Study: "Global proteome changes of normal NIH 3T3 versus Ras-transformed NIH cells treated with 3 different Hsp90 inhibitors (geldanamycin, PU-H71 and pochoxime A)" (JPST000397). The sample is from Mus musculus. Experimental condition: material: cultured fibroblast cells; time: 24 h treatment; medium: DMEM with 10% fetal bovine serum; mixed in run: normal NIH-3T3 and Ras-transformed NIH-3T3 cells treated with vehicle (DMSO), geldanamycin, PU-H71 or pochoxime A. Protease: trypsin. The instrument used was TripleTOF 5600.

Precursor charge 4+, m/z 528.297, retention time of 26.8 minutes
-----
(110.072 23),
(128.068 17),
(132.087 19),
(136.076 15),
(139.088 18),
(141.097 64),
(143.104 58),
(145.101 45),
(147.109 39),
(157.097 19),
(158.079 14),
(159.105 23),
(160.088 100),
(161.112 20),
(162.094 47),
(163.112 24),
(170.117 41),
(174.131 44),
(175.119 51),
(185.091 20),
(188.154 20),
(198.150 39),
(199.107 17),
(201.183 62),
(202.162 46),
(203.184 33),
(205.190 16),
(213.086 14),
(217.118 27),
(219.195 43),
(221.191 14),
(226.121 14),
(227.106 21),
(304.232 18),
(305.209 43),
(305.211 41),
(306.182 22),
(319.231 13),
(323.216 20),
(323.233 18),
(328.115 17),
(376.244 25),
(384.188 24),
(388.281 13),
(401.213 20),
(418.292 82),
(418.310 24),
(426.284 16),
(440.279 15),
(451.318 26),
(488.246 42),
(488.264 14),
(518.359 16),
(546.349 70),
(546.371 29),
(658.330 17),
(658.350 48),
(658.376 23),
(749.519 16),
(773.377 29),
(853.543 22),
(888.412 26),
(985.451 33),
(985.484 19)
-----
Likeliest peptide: (+304.21)-IQFK(+304.21)PDDGISPER [99%]
Mods: an iTRAQ 8-plex tag on the N-terminus and an iTRAQ 8-plex tag on K4
Calculated monoisotopic mass: 2109.1680 Da
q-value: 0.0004
Order not shown by the fragments: F3-K4, G8-I9, P11-E12
Labelled peaks: 418.292 [b1], 546.349 [b2], 175.119 [y1], 658.350 [y6], 488.246 [y4], 305.211 [whole tag], 985.451 [y9], 773.377 [y7], 888.412 [y8], 384.188 [y3-NH3], 401.213 [y3], 328.115 [int(PDD)], 518.359 [a2]